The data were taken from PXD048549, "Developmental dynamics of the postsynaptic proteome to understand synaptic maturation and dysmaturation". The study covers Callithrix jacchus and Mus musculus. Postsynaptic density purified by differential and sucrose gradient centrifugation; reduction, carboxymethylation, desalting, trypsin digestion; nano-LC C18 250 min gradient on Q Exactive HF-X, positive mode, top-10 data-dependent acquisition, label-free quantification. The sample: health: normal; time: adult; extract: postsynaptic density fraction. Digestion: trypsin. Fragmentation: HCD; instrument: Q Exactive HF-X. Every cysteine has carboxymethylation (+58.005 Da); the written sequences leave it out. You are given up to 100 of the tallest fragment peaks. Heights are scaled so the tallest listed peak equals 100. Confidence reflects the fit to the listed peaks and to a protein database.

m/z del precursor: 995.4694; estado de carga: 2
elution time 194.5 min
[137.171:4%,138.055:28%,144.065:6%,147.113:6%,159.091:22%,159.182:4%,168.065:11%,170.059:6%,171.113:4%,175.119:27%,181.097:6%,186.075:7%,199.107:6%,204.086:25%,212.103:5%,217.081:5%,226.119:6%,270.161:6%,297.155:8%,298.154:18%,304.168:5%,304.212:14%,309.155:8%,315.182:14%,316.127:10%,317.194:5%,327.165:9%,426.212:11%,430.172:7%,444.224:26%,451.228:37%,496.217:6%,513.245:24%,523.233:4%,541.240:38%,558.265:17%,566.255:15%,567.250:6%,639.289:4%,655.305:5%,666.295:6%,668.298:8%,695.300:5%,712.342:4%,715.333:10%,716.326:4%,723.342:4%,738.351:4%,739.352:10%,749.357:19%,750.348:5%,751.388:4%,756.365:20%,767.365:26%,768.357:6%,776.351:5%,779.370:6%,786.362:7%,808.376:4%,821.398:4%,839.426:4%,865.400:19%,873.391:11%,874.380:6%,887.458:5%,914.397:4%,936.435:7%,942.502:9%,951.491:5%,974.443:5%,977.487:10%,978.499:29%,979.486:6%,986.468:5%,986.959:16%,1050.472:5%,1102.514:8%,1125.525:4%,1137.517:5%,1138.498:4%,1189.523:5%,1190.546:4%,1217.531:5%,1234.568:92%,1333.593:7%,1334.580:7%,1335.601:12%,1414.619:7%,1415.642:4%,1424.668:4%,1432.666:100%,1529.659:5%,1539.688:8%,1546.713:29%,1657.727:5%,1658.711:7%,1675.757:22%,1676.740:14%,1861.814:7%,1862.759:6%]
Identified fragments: 175.119 -> y1 +R | 451.228 -> y3 +FE | 566.255 -> y4 +D | 695.300 -> y5 +E | 808.376 -> y6 +L | 865.400 -> y7 +G | 936.435 -> y8 +A | 1050.472 -> y9 +N | 1137.517 -> y10 +S | 1234.568 -> y11 +P | 1335.601 -> y12 +T | 1432.666 -> y13 +P | 1546.713 -> y14 +N | 1675.757 -> y15 +E | 1861.814 -> y16 +W | 315.182 -> b2 +KW | 444.224 -> b3 +E | 558.265 -> b4 +N | 756.365 -> b6 +PT | 1125.525 -> b10 | 1424.668 -> b13 +GLE | 1539.688 -> b14 +D | 1217.531 -> y11-NH3 | 1415.642 -> y13-NH3 | 1529.659 -> y14-NH3 | 1657.727 -> y15-H2O | 1658.711 -> y15-NH3 | 298.154 -> b2-NH3 | 426.212 -> b3-H2O | 541.240 -> b4-NH3 | 738.351 -> b6-H2O | 739.352 -> b6-NH3 | 986.468 -> precursor-H2O^2+ | 986.959 -> precursor-NH3^2+ | 171.113 -> internal GL | 181.097 -> internal PT-H2O | 199.107 -> internal PT | 212.103 -> internal NP | 316.127 -> internal WE | 430.172 -> internal WEN | 159.091 -> immonium W
Proposed peptides:
  KWENPTPSNAGLEDFER (secure)
Modified residues: none
Elemental formula: C87H128N24O30
Backbone bonds with an ion: 15 of 16
Neutral mass: 1988.924 Da
Residues the ladder does not order: F15-E16